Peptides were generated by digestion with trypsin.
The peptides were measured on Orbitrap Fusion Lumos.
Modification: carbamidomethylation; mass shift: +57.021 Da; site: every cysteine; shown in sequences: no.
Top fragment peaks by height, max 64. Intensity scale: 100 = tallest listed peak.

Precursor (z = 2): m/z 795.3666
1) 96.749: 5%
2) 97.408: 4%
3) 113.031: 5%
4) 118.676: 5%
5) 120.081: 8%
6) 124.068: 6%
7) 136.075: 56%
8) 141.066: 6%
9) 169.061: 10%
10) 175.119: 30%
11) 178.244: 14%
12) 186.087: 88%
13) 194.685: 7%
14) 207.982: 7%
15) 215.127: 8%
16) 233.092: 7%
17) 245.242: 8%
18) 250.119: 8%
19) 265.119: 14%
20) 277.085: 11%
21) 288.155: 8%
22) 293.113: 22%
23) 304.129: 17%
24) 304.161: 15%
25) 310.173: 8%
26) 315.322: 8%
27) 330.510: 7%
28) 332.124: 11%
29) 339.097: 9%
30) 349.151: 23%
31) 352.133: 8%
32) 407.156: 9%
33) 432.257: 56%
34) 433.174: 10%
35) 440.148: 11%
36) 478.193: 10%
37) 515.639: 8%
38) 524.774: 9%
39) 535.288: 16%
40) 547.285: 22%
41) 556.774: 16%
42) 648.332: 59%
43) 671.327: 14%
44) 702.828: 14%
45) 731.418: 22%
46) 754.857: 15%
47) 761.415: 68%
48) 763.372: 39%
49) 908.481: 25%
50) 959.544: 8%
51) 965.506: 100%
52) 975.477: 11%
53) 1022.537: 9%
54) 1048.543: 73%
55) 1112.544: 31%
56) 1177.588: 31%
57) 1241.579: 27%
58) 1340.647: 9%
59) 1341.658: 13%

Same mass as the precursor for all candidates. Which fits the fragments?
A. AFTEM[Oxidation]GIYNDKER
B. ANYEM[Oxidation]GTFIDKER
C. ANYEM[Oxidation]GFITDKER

Answer: C

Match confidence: near certain, 99%
Interpreted peaks:
F immonium: 120.081
Y immonium: 136.075
b2-NH3: 169.061
y1: 175.119
b2: 186.087
int. YE-CO: 265.119
int. EM[Oxidation]: 277.085
int. YE: 293.113
y2: 304.161
b3-NH3: 332.124
b3: 349.151
int. M[Oxidation]GF: 352.133
int. NYE: 407.156
y3: 432.257
int. YEM[Oxidation]: 440.148
b4: 478.193
y9-CH4SO++: 524.774
y4: 547.285
y9++: 556.774
y5: 648.332
y11++: 702.828
y6: 761.415
p-CH4SO++: 763.372
y7: 908.481
y8: 965.506
y9-CH4SO: 1048.543
y9: 1112.544
y10-CH4SO: 1177.588
y10: 1241.579
y11-CH4SO: 1340.647
y11-CH4SO M+1: 1341.658